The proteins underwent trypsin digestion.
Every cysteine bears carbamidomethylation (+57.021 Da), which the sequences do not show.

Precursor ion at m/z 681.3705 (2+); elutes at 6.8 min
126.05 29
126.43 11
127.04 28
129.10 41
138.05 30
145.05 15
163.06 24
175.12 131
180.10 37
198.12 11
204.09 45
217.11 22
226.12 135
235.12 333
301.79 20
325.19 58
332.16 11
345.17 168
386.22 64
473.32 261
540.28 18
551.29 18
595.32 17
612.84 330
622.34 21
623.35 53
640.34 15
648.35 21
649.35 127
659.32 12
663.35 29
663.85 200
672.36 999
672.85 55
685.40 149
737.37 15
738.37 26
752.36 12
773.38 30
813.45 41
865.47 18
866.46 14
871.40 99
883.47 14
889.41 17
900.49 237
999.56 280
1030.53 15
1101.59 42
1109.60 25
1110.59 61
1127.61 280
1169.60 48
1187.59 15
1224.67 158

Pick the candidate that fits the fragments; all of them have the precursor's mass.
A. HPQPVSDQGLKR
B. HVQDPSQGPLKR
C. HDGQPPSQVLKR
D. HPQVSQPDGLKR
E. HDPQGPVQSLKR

Answer: D, HPQVSQPDGLKR.

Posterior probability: 0.99
Peak labels: 175.12: y1, 198.12: PQ-CO internal, 217.11: b2-H2O, 226.12: PQ internal, 235.12: b2, 325.19: PQV internal, 345.17: b3-H2O, 473.32: y4, 540.28: PQVSQ internal, 612.84: y11^2+, 659.32: b6-H2O, 672.36: prec-H2O^2+, 672.85: prec-NH3^2+, 685.40: y6, 813.45: y7, 871.40: b8-H2O, 883.47: y8-NH3, 889.41: b8, 900.49: y8, 999.56: y9, 1109.60: y10-H2O, 1110.59: y10-NH3, 1127.61: y10, 1169.60: b11-H2O, 1224.67: y11
Probable second peptide in the scan: LM[Oxidation]AYKDHVPNR (2+), giving 332.16: b3, 386.22: y3, 622.34: y5, 737.37: y6